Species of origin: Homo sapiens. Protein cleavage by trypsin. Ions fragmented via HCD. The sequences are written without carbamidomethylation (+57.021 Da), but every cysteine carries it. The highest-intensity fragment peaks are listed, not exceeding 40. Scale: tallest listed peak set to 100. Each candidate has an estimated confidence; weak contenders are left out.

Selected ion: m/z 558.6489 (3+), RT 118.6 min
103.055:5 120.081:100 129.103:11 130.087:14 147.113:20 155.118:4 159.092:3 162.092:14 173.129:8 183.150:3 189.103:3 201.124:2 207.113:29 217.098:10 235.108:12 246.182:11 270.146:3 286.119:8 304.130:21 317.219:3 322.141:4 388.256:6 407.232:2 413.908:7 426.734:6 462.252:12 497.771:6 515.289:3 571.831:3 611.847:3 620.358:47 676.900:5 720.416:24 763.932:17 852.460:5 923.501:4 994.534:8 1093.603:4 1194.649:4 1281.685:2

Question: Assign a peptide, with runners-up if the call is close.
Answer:
* FSSLPLGREAVEAAVK - near certain

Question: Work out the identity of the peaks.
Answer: imm. F at 120.081; y12++ at 620.358; a2 at 207.113; y14++ at 720.416; b3-H2O at 304.130; y1 at 147.113; y15++ at 763.932; y1-NH3 at 130.087; b2 at 235.108; y1-H2O at 129.103; y2 at 246.182; b2-H2O at 217.098; SL-CO internal at 173.129; y4 at 388.256; y13++ at 676.900; b3 at 322.141; y3 at 317.219; y10++ at 515.289; y12-NH3++ at 611.847; y11++ at 571.831; SL internal at 201.124

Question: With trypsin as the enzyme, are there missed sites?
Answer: 1 altogether: after R8.

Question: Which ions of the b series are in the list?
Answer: b2 and b3.